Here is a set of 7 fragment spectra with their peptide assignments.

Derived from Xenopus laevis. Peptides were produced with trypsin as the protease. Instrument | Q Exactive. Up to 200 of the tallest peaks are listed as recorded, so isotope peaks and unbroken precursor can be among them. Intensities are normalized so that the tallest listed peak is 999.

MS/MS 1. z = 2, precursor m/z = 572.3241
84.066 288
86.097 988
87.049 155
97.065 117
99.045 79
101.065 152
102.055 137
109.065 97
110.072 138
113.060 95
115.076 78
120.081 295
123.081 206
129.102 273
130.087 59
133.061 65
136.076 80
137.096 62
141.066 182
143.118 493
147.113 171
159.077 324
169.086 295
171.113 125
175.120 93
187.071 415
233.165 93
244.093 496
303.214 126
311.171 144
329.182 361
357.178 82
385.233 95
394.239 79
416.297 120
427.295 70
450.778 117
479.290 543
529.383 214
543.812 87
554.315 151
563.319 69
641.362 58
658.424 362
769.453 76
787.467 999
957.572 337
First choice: GEGIEEILRK
Certainty: very strong
Close rivals: none
Species: Xenopus laevis
Labelled peaks: imm L/I 86.097, imm E 102.055, y1-H2O+ 129.102, y1-NH3+ 130.087, int. GI-CO 143.118, y1+ 147.113, a2+ 159.077, int. GI 171.113, b2+ 187.071, b3+ 244.093, y2+ 303.214, a4+ 329.182, b4+ 357.178, y6-H2O++ 385.233, y6++ 394.239, y3+ 416.297, y7++ 450.778, y8++ 479.290, y4+ 529.383, y9++ 543.812, precursor-H2O++ 563.319, y5+ 658.424, y6-H2O+ 769.453, y6+ 787.467, y8+ 957.572

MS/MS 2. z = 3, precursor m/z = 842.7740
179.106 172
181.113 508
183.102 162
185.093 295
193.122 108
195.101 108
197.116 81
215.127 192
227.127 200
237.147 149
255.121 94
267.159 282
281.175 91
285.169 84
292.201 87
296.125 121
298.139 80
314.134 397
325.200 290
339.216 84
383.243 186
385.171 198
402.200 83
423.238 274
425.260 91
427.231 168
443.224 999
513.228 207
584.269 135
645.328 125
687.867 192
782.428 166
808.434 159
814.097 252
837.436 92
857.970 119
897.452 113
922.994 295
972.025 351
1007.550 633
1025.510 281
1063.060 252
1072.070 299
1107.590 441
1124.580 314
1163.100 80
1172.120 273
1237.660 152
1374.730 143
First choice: SPEAQAVEVLQHLVQDTQQHIR
Certainty: very strong
Close rivals: none
Labelled peaks: b2+ 185.093, b3-H2O+ 296.125, int. PEA 298.139, b3+ 314.134, b4+ 385.171, y3+ 425.260, b5+ 513.228, b6+ 584.269, b12++ 645.328, y11++ 687.867, y6+ 782.428, y13++ 808.434, y14++ 857.970, y7+ 897.452, y16++ 972.025, y17++ 1007.550, y8+ 1025.510, y18-NH3++ 1063.060, y9+ 1124.580, y20-NH3++ 1163.100, y10+ 1237.660, y11+ 1374.730

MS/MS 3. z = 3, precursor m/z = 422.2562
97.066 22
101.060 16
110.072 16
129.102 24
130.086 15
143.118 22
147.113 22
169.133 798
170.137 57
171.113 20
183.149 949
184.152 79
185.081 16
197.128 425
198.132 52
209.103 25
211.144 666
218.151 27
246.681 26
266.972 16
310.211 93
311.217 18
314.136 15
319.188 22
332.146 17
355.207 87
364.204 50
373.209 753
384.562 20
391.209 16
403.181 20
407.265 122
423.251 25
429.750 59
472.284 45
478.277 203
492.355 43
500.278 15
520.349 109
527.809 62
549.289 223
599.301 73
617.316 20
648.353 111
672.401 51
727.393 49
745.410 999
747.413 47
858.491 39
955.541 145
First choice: LPVPIPVGHHAK
Certainty: very strong
Close rivals: none
Labelled peaks: imm H 110.072, y1-H2O+ 129.102, y1-NH3+ 130.086, y1+ 147.113, int. PV-CO 169.133, int. PV-CO 13C 170.137, a2+ 183.149, a2+ 13C 184.152, int. PV 197.128, int. PV 13C 198.132, int. HA 209.103, b2+ 211.144, y2+ 218.151, b3+ 310.211, b3+ 13C 311.217, y9+++ 319.188, int. GHH 332.146, y3+ 355.207, y7++ 373.209, y11+++ 384.562, int. PVGH 391.209, int. GHHA 403.181, b4+ 407.265, y8++ 429.750, y9++ 478.277, a5+ 492.355, b5+ 520.349, y10++ 527.809, y5+ 549.289, int. PVGHHA 599.301, y6+ 648.353, y7+ 745.410, y8+ 858.491, y9+ 955.541

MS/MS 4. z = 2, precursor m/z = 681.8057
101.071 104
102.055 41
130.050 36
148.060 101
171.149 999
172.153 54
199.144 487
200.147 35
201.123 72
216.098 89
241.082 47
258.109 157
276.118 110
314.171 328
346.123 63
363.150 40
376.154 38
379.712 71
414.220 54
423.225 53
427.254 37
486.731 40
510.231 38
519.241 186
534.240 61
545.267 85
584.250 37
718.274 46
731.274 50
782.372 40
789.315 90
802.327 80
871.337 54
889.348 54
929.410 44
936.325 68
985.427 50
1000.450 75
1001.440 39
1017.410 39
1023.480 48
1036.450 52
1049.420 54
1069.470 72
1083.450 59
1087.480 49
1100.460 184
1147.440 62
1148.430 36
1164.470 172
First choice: VVDLM(ox)AHM(ox)ASQE
Certainty: very strong
Close rivals: none
Species: Xenopus laevis
Labelled peaks: imm Q 101.071, imm E 102.055, y1-H2O+ 130.050, y1+ 148.060, a2+ 171.149, a2+ 13C 172.153, b2+ 199.144, b2+ 13C 200.147, int. SQ 216.098, y2-H2O+ 258.109, y2+ 276.118, b3+ 314.171, y3-NH3+ 346.123, y3+ 363.150, int. DLM(ox) 376.154, b4+ 427.254, y6+ 718.274, b7+ 782.372, y7+ 789.315, b8+ 929.410, b9+ 1000.450, y9+ 1049.420, b10-H2O+ 1069.470, b10+ 1087.480, y10-CH4SO+ 1100.460, y10-NH3+ 1147.440, y10+ 1164.470

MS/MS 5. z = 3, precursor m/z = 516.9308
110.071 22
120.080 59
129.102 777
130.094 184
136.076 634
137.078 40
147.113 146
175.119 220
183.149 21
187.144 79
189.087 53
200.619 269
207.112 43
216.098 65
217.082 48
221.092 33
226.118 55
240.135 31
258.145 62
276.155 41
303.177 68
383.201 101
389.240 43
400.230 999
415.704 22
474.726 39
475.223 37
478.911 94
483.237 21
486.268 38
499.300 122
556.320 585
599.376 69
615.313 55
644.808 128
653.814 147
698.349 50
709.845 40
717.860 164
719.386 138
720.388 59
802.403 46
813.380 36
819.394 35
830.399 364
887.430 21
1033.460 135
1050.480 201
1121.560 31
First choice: LTRDETNYGVPQR
Certainty: very strong
Close rivals: none
Labelled peaks: imm Y 136.076, imm Y 13C 137.078, y1+ 175.119, a2+ 187.144, y3++ 200.619, int. TN 216.098, int. YG 221.092, int. PQ 226.118, y2+ 303.177, y3-NH3+ 383.201, y3+ 400.230, b7++ 415.704, b4+ 486.268, y4+ 499.300, y5+ 556.320, b5+ 615.313, b6-H2O+ 698.349, y12-NH3++ 709.845, y6+ 719.386, y6+ 13C 720.388, a7+ 802.403, b7-NH3+ 813.380, b7+ 830.399, b9-NH3+ 1033.460, b9+ 1050.480

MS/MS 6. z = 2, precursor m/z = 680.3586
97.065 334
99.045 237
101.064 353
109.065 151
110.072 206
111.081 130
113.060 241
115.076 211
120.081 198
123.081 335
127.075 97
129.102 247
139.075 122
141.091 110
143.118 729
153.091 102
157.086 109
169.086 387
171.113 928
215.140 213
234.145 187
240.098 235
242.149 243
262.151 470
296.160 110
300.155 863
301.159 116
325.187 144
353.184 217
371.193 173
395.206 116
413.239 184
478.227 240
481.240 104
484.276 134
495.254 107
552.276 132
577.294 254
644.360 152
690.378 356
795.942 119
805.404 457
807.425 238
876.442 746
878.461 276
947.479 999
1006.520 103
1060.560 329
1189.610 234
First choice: AVEIAADLVTDSR
Certainty: very strong
Close rivals: none
Labelled peaks: a2+ 143.118, b2+ 171.113, y2+ 262.151, b3+ 300.155, b3+ 13C 301.159, int. IAAD 371.193, b4+ 413.239, y4+ 478.227, b5+ 484.276, y5+ 577.294, y6+ 690.378, y7+ 805.404, y8+ 876.442, y9+ 947.479, y10+ 1060.560, y11+ 1189.610

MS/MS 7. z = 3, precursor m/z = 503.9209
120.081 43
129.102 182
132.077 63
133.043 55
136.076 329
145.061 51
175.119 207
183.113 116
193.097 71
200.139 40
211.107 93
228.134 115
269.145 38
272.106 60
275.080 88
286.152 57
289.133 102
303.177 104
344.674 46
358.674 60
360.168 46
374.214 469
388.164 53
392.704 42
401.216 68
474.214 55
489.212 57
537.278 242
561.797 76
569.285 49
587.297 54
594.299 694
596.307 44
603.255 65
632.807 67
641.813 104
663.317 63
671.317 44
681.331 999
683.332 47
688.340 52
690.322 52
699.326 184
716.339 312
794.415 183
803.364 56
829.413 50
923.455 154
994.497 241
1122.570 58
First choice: LNC(cam)KAEISGYAQR
Certainty: very strong
Close rivals: none
Labelled peaks: imm C(cam) 133.043, imm Y 136.076, int. SG 145.061, y1+ 175.119, a2+ 200.139, b2-NH3+ 211.107, b2+ 228.134, y4++ 269.145, int. NC(cam) 275.080, y2-NH3+ 286.152, int. C(cam)K 289.133, y2+ 303.177, b6++ 358.674, a3+ 360.168, y3+ 374.214, b3+ 388.164, int. NC(cam)KA 474.214, int. C(cam)KAE 489.212, y4+ 537.278, y10++ 561.797, b5-H2O+ 569.285, b5+ 587.297, y5+ 594.299, y11-H2O++ 632.807, y11++ 641.813, y6-H2O+ 663.317, y6+ 681.331, a6+ 688.340, y12-NH3++ 690.322, b6+ 716.339, y7+ 794.415, y8+ 923.455, y9+ 994.497